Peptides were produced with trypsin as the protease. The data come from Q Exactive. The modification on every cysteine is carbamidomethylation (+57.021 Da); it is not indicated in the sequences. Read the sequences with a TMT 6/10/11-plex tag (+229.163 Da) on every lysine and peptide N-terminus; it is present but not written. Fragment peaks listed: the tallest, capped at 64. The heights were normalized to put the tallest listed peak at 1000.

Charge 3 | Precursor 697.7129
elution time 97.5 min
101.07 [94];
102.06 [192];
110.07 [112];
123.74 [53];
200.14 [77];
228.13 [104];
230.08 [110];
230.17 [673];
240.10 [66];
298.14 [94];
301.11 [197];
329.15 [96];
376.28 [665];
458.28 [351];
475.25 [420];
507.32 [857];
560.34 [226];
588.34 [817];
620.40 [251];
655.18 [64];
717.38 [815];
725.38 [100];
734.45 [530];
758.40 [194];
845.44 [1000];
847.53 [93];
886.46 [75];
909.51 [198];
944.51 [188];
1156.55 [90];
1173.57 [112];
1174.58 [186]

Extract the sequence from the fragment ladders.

The precursor, m/z 697.7129 with charge state 3+, has neutral mass 2090.117 Da.

y ions: C-terminus first, starting mass water plus a proton (19.018):
y1 376.28: +357.26 = K(+229.16)
y2 507.32: +131.04 = M
y3 620.40: +113.08 = L/I
y4 734.45: +114.05 = N
y5 847.53: +113.08 = L/I
Last y ion to MH+: 1243.59 = an unresolved gap

We read the b series from the N-terminus, starting from a proton (1.007):
b2 475.25: +474.24 = a gap that may be M + N, after taking off the terminal +229.16 (this step gives no order)
b3 588.34: +113.09 = L/I
b4 717.38: +129.04 = E
b5 845.44: +128.06 = Q
b6 944.51: +99.07 = V
b8 1173.57: +229.06 = a gap that may be D + N (this step gives no order)

Across the two ladders, b 1173.57 to the complement of y 847.53: 71.03 = A

These steps get as far as (474.24 Da)LEQV(229.06 Da)ALNLMK, leaving the gaps open. I and L are not distinguished.

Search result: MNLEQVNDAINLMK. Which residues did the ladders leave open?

- (+229.16)-MN: calculated 474.246, observed 474.24
- ND: calculated 229.070, observed 229.06
The whole peptide comes to 2090.127 Da, against 2090.117 measured.

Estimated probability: 99%
Assigned peaks:
- y1, 376.28
- y2, 507.32
- y3, 620.40
- y4, 734.45
- y5, 847.53
- b2, 475.25
- b3, 588.34
- b4, 717.38
- b5, 845.44
- b6, 944.51
- b8, 1173.57
- b8-NH3, 1156.55
- a3, 560.34
- internal NL-CO, 200.14
- internal NL, 228.13
- internal ND, 230.08
- internal NDA, 301.11
- internal VND, 329.15
- Q immonium, 101.07
- E immonium, 102.06
- intact tag, 230.17
Further peaks fit a co-eluting peptide: IDWNQPAEAIHNWIR, charge 3, m/z 698.03; its peaks: b2 458.28, y5 725.38, b4 758.40, b5 886.46, y7 909.51